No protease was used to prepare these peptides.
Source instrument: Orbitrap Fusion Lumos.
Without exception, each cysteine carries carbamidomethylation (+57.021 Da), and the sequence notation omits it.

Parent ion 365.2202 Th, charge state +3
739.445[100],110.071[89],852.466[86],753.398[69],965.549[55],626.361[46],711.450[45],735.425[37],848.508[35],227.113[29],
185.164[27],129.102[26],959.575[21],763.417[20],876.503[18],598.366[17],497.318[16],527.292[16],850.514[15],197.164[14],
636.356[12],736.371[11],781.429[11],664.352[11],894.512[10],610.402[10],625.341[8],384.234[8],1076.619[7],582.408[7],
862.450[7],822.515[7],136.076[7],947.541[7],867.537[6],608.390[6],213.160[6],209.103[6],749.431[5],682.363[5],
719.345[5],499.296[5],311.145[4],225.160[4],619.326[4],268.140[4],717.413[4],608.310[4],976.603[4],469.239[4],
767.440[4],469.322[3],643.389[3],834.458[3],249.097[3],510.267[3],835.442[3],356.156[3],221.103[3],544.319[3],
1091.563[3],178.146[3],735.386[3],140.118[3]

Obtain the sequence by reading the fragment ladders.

In neutral form, the 3+ precursor at m/z 365.2202 has a mass of 1092.639 Da.

y series, reading in from the C-terminus, initial value water plus a proton (19.018):
y2 227.113: +208.095 = a gap, perhaps A + H
y3 356.156: +129.043 = E
y4 469.239: +113.083 = L/I
y5 625.341: +156.102 = R
y6 753.398: +128.057 = Q
y7 852.466: +99.068 = V
y8 965.549: +113.083 = L/I
How far from the last y ion to MH+? 128.10 = K

These singly charged ions give only part of the sequence: KLVQRLE[208.095 Da]. Read L as L or I.

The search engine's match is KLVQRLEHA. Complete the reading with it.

HA weighs 208.096, for the gap of 208.095.
Whole peptide: calculated 1092.640 Da, measured 1092.639.

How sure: very strong, 99%
Peaks accounted for: immonium H (110.07); y2-H2O (209.10); b2-NH3 (225.16); y2 (227.11); y3 (356.16); int. VQR (384.23); y4 (469.24); int. LVQR (497.32); int. QRLE (527.29); y5-NH3 (608.31); b5-NH3 (608.39); y5 (625.34); y6-H2O (735.39); y6-NH3 (736.37); y6 (753.40); y7-H2O (834.46); y7-NH3 (835.44); b7-NH3 (850.51); y7 (852.47); b7 (867.54); y8-H2O (947.54); y8 (965.55)